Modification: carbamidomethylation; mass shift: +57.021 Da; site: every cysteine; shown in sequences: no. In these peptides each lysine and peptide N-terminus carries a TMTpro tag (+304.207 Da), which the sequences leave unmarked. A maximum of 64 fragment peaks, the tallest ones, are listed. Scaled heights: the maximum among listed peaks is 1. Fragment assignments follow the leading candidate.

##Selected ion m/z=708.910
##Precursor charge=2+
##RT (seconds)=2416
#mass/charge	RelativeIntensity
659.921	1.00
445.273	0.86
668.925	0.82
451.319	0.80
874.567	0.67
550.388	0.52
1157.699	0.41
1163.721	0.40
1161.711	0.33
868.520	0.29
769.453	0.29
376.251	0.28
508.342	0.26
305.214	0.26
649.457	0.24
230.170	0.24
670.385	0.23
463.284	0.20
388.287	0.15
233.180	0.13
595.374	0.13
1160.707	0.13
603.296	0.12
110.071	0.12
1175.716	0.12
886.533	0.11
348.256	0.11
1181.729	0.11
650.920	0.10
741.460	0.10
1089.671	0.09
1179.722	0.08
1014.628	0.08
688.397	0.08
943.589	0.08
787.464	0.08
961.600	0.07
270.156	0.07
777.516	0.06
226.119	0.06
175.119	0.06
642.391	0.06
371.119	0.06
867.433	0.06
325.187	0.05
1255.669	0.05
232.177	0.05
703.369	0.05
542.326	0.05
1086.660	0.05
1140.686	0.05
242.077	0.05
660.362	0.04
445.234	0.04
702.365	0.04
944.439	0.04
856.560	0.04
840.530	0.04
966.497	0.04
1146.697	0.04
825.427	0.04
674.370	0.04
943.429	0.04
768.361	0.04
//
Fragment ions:
226.119: internal PQ
305.214: cleaved tag
325.187: internal PQV
348.256: a1
376.251: b1
445.273: b2-98
451.319: y1
542.326: b3-98
550.388: y2
649.457: y3
659.921: prec-98^2
670.385: b4-98
768.361: b4
769.453: b5-98
777.516: y4
867.433: b5
868.520: b6-98
874.567: y5
943.589: y6-98
966.497: b6
Peptide call: AS[Phospho]PQVVK (prob. 0.99)
Theoretical neutral mass: 1415.8035 Da | Bond coverage: 6 of 6 | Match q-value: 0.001 | Taxon: Homo sapiens | Observed mass: 1415.805 Da | Cleavage: one end was not made by the enzyme

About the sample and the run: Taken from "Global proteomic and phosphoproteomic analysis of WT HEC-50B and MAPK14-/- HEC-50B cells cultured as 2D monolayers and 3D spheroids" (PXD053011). This sample is of Homo sapiens origin. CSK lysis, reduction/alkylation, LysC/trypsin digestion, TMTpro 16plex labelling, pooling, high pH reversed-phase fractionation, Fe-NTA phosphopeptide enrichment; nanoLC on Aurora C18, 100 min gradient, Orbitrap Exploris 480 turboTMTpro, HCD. Conditions of this sample: strain: HEC-50B; material: cells; time: 12 days culture; extract: phosphopeptides (Fe-NTA enrichment); mixed conditions: wild type and MAPK14 knockout, 2D monolayer and 3D spheroid; fraction: 1. Enzymatic digestion was performed using trypsin. Instrument and fragmentation method: Orbitrap Exploris 480, HCD.